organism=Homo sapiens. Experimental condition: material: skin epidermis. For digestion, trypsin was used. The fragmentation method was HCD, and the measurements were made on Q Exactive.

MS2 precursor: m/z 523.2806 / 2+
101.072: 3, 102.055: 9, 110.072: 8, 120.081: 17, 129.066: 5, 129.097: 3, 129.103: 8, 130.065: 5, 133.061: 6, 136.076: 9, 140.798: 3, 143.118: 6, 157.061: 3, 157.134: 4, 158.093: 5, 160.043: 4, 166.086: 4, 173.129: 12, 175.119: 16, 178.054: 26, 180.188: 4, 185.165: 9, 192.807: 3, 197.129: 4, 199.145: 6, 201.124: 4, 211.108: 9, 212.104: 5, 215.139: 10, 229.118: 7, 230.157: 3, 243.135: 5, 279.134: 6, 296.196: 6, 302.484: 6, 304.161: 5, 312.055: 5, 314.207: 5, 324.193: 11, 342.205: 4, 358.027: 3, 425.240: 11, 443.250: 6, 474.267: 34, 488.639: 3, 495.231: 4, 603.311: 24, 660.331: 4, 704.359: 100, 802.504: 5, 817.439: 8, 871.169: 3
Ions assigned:
175.119	y1 +R
304.161	y2 +E
474.267	y4 +GI
603.311	y5 +E
704.359	y6 +T
817.439	y7 +I
229.118	b2 +[+27.9949]-IS
342.205	b3 +I
443.250	b4 +T
158.093	y1-NH3
211.108	b2-H2O
324.193	b3-H2O
425.240	b4-H2O
201.124	a2
314.207	a3
197.129	int(IT-H2O)
215.139	int(IT)
243.135	int(IE)
102.055	immonium E
Interpretation: [+27.9949]-ISITEGIER, fairly high, 85%
Modified residues: formylation on the N-terminus | Calculated monoisotopic mass: 1044.5451 Da | Precursor error: +1.4 ppm | Share of listed intensity explained: 58% | Bond coverage: 6 of 8 | Protein: Desmoplakin (DSP, P15924) | Protein's organism: Homo sapiens | Order not shown by the fragments: I1-S2, G6-I7